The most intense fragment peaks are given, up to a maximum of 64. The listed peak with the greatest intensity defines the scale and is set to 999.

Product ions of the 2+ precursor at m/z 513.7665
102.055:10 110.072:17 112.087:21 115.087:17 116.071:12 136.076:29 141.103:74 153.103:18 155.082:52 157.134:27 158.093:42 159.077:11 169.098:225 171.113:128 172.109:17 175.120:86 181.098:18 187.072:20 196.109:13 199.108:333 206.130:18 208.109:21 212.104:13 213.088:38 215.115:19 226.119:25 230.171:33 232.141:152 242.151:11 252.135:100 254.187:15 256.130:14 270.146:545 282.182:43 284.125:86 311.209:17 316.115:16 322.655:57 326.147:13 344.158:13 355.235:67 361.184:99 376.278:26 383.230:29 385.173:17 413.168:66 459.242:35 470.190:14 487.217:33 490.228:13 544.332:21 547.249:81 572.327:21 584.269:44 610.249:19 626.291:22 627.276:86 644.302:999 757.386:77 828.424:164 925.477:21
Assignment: TPAIPGEEGR (99%)
Mods: none; Monoisotopic mass: 1025.5142 Da; Bonds covered: 9 of 9; From protein: Oxidoreductase domain protein (Dhaf_4503, B8FWK6); Protein positions: 311-320; Precursor neutral mass: 1025.518 Da; Order not fixed by the main ion series: none
Fragment matches:
102.055 → imm(E)
112.087 → imm(R-NH3)
141.103 → internal PA-CO
155.082 → internal PG
158.093 → y1-NH3
159.077 → internal GE-CO
169.098 → internal PA
171.113 → a2
175.120 → y1
181.098 → b2-H2O
187.072 → internal GE
199.108 → b2
215.115 → y2-NH3
232.141 → y2
242.151 → a3
252.135 → b3-H2O
270.146 → b3
282.182 → internal PAI
284.125 → internal PGE
316.115 → internal GEE
322.655 → y6++
344.158 → y3-NH3
355.235 → a4
361.184 → y3
383.230 → b4
413.168 → internal PGEE
470.190 → internal PGEEG
490.228 → y4
547.249 → y5
626.291 → y6-H2O
627.276 → y6-NH3
644.302 → y6
757.386 → y7
828.424 → y8
925.477 → y9

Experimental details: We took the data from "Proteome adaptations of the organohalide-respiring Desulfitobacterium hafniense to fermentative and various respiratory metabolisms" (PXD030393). The specimen is from Desulfitobacterium hafniense DCB-2. The sample: strain: DCB-2; material: cells; extract: OFF-Gel peptide fraction; fraction: 02. Digestion was done with trypsin. Peptides were fragmented with HCD and the spectra were recorded on Orbitrap Fusion Lumos.